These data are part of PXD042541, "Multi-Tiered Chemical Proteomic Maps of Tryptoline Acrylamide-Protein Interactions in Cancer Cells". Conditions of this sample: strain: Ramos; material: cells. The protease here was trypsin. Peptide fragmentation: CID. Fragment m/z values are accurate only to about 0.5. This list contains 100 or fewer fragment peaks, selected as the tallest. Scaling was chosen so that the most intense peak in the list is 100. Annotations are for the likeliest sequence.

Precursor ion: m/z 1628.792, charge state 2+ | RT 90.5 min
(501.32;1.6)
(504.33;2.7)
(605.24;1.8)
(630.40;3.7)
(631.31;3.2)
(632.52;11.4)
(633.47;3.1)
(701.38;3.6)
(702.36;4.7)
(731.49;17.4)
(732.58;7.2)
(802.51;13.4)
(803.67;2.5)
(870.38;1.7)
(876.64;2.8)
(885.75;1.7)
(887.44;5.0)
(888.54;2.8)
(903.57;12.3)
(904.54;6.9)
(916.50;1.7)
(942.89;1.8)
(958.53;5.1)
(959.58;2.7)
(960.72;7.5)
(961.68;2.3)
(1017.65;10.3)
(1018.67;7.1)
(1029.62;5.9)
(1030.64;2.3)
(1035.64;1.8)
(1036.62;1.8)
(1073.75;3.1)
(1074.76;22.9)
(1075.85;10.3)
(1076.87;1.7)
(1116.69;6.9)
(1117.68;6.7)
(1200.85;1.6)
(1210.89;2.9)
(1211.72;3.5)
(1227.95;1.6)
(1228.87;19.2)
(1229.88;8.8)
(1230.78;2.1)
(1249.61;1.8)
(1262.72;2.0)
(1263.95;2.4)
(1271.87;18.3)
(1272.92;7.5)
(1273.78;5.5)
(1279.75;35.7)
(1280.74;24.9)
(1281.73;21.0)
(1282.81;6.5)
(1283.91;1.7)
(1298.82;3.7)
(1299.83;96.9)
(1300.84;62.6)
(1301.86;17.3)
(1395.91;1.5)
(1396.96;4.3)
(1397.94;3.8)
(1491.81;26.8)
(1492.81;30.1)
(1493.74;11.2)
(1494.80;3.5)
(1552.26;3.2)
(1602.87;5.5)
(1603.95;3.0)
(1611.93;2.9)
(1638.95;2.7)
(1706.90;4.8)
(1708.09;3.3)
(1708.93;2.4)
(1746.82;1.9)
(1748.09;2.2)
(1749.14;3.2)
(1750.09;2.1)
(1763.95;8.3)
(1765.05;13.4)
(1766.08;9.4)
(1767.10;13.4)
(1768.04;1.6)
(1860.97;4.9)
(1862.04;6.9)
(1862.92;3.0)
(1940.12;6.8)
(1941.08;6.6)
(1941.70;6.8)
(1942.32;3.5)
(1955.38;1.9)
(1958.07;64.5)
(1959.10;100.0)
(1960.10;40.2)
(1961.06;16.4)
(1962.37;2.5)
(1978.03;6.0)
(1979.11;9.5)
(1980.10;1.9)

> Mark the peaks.
y3 = 501.32, b2 = 504.33, y4 = 630.40, b3 = 632.52, b3 isotope = 633.47, y5 = 701.38, b4 = 731.49, b4 isotope = 732.58, b5 = 802.51, b5 isotope = 803.67, y6 = 887.44, y6 isotope = 888.54, b6 = 903.57, b6 isotope = 904.54, y7 = 958.53, y7 isotope = 959.58, b7 = 960.72, b7 isotope = 961.68, b8 = 1017.65, b8 isotope = 1018.67, y8 = 1029.62, y8 isotope = 1030.64, b9 = 1074.76, b9 isotope = 1075.85, y9 = 1116.69, b11-H2O = 1210.89, b11-NH3 = 1211.72, b11 = 1228.87, b11 isotope = 1229.88, y10-NH3 = 1262.72, y25^2+ = 1263.95, a12 = 1271.87, y10 = 1279.75, y10 isotope = 1280.74, b12 = 1299.83, b12 isotope = 1300.84, b13 = 1396.96, b13 isotope = 1397.94, y12 = 1491.81, y12 isotope = 1492.81, y13-NH3 = 1602.87, y13-NH3 isotope = 1603.95, y14 = 1706.90, y14 isotope = 1708.09, b17-H2O = 1748.09, b17-NH3 = 1749.14, b17-NH3 isotope = 1750.09, y15 = 1763.95, y16 = 1860.97, y16 isotope = 1862.04, y17-H2O = 1940.12, y17 = 1958.07, b19 = 1978.03

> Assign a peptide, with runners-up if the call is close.
1) [TMTpro]-QAQVATGGGPGAPPGSQPDYSAAWAEYYR: 99%

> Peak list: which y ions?
y3, y4, y5, y6, y7, y8, y9, y10, y12, y14, y15, y16, y17 and y25.

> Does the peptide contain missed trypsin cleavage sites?
Missed cleavages: none.